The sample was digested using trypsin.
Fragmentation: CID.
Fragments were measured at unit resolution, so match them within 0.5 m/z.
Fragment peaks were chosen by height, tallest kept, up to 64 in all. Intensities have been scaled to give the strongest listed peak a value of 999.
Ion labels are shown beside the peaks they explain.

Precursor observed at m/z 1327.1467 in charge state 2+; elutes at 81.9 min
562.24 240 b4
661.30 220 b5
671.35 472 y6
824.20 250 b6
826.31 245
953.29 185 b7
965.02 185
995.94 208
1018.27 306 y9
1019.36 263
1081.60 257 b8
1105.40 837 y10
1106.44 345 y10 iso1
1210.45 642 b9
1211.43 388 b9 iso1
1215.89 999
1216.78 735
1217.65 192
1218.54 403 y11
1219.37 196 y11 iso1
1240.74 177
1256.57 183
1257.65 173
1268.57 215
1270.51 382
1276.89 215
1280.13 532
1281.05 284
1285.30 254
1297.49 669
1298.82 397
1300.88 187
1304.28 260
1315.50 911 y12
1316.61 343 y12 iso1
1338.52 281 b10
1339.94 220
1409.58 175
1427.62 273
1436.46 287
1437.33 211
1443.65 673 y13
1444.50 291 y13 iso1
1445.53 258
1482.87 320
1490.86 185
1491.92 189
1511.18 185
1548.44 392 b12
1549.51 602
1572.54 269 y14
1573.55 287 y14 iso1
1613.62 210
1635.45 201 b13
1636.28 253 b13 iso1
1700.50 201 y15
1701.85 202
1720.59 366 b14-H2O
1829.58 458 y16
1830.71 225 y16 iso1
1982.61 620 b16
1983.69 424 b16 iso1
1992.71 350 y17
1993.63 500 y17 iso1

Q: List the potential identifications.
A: YVWLVYEQEQPLSCDEPILSNK, probability 99%

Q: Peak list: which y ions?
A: y6, y9, y10, y11, y12, y13, y14, y15, y16 and y17.

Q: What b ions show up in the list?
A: b4, b5, b6, b7, b8, b9, b10, b12, b13 and b16.

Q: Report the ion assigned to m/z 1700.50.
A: You are looking at y15 at m/z 1700.50, which corresponds to the last 15 residues (QEQPLSCDEPILSNK), charge 1+.

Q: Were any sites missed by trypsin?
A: Zero missed sites.